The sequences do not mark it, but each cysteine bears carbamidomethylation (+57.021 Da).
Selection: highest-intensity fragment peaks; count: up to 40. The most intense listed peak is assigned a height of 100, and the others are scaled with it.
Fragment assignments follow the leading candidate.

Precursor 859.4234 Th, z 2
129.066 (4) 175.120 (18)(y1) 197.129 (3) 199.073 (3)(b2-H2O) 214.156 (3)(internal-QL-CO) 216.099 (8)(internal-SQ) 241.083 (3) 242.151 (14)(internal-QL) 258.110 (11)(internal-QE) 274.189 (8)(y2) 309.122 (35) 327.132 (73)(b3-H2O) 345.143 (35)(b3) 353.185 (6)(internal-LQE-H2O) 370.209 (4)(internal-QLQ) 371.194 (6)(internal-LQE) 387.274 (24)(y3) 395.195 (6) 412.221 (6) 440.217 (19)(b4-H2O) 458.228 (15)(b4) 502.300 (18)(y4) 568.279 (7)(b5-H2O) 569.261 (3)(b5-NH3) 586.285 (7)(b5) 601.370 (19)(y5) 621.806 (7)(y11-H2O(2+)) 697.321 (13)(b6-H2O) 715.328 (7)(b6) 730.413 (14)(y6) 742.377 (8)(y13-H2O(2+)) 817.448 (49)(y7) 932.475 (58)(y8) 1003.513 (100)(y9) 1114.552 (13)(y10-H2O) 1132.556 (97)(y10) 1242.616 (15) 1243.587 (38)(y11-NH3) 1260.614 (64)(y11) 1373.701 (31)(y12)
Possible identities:
1. ESQLQEADSQ(deam)VDLVR, probability 0.99
Chemical formula: C70H116N20O30 | Calculated monoisotopic mass: 1716.8166 Da | Mass error: +9.1 ppm | Intensity explained: 92% | Bond coverage: 12 of 14 | Source protein: Rho GTPase-activating protein 26 (ARHGAP26, Q9UNA1) | Position in protein: 157-171 | Organism: Homo sapiens | Neutral mass: 1716.832 Da | Residues whose order the peaks leave open: E1-Q3

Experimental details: The sample analysed here came from Homo sapiens. Proteins were proteolysed with trypsin. The fragmentation method was HCD.